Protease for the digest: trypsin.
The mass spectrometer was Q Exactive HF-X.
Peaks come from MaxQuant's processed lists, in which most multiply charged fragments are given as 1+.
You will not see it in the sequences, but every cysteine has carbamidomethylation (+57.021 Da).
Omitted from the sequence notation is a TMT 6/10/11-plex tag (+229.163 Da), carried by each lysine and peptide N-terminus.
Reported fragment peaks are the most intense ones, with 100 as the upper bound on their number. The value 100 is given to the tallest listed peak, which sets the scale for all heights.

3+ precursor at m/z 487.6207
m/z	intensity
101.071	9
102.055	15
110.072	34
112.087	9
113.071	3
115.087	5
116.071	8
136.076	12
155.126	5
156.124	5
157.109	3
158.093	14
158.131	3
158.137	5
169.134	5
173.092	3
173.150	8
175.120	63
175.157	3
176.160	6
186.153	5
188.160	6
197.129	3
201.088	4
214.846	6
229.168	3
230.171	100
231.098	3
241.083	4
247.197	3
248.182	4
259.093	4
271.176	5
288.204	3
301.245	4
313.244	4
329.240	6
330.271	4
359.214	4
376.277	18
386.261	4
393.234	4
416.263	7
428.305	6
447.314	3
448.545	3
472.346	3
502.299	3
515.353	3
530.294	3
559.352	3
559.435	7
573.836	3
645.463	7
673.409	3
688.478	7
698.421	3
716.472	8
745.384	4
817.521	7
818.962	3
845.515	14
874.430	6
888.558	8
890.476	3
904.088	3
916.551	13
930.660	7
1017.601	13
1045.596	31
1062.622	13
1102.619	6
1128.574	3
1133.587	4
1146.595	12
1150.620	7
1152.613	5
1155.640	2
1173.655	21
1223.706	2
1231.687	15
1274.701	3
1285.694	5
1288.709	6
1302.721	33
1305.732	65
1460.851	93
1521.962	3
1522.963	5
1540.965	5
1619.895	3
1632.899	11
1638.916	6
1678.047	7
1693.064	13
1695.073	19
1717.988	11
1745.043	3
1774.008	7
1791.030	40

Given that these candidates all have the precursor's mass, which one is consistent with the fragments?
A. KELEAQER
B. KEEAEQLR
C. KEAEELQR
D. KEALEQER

Candidate B: KEEAEQLR.

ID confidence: firm, 99%
Fragment matches: 230.171: tag ion, 1460.851: precursor, 175.120: y1, 1045.596: b5, 1173.655: b6, 102.055: imm. E, 845.515: b3, 158.093: y1-NH3, 916.551: b4, 1017.601: a5, 112.087: imm. R-NH3, 101.071: imm. Q, 716.472: b2, 888.558: a4, 416.263: y3, 817.521: a3, 559.435: a1, 688.478: a2, 874.430: y7, 271.176: y2-NH3, 745.384: y6, 157.109: y1-H2O, 288.204: y2, 1155.640: b6-H2O